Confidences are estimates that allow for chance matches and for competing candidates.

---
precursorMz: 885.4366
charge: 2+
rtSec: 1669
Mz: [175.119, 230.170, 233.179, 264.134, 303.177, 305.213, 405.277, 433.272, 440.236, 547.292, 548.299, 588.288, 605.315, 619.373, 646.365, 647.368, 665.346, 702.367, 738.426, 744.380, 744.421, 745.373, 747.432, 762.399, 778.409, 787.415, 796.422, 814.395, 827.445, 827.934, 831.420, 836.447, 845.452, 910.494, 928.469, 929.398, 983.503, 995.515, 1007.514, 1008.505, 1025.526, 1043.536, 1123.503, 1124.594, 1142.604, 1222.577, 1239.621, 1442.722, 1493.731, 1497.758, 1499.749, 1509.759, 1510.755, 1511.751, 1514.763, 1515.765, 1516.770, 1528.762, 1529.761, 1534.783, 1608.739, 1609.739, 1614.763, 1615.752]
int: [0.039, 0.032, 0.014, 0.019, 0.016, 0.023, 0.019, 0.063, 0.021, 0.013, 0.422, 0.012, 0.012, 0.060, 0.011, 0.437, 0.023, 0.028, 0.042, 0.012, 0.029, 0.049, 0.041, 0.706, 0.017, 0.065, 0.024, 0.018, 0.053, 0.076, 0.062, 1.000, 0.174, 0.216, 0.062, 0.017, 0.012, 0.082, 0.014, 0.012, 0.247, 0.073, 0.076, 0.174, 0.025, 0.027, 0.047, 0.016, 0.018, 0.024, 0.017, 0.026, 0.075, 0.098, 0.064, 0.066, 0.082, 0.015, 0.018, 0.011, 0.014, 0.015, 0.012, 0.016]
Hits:
1) (tmtpro)-QDVPPS(ph)PPQHQR, confident, 99%
Mods: a TMTpro tag on the N-terminus and phosphorylation on S6
Intensity explained: 73%
Bonds covered: 10 of 11
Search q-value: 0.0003
From protein: Partitioning defective 3 homolog B (PARD3B, Q8TEW8)
Location: 1157-1168
Species: Homo sapiens
Precursor neutral mass: 1768.859 Da
Fragment ions: 175.119 [y1], 303.177 [y2], 440.236 [y3], 665.346 [y5], 762.399 [y6], 929.398 [y7], 1123.503 [y9], 1222.577 [y10], 433.272 [b1], 548.299 [b2], 647.368 [b3], 744.421 [b4], 745.373 [y6-NH3], 831.420 [y7-H3PO4], 928.469 [y8-H3PO4], 1025.526 [y9-H3PO4], 1124.594 [y10-H3PO4], 1239.621 [y11-H3PO4], 910.494 [b6-H3PO4], 405.277 [a1], 619.373 [a3], 836.447 [parent-H3PO4^2], 588.288 [PPQHQ internal], 305.213 [tag ion]

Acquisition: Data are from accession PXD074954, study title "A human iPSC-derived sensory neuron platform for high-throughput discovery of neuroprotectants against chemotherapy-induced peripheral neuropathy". The sample derives from Homo sapiens. For digestion, trypsin was used. Acquisition details: instrument Orbitrap Ascend, fragmentation HCD.